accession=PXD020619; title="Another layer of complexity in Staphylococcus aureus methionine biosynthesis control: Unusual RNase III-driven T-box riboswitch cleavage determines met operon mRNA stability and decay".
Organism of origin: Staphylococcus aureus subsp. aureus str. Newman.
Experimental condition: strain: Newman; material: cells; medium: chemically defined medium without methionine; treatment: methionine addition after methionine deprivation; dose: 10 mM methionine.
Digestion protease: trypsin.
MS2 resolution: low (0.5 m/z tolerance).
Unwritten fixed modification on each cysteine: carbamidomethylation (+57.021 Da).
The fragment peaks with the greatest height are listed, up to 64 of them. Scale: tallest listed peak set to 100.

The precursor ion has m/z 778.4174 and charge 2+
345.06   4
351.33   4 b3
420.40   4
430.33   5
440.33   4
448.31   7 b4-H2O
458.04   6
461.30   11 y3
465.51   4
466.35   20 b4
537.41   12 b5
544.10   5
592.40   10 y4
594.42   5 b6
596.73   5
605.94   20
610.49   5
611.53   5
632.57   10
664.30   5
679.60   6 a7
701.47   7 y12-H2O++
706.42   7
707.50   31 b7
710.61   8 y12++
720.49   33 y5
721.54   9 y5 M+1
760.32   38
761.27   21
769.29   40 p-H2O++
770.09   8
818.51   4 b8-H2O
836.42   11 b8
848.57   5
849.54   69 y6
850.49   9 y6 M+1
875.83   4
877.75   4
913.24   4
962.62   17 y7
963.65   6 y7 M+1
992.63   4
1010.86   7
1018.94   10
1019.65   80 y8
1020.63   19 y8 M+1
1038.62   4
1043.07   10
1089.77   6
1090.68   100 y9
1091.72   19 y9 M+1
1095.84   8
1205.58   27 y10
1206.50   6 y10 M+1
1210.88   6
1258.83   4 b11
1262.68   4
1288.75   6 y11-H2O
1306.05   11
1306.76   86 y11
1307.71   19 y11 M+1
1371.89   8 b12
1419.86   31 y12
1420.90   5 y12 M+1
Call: K[Label:13C(6)15N(2)]ITDAGIEQMYIR[Label:13C(6)15N(4)]
P(correct): 0.99
Chemical formula: C55[13C]12H112N12[15N]6O21S; Calculated monoisotopic mass: 1554.8195 Da; Error: +0.5 ppm; Intensity explained: 75%; Cleavages seen: 12 of 12; Precursor neutral mass: 1554.820 Da; Residues the ladder does not order: none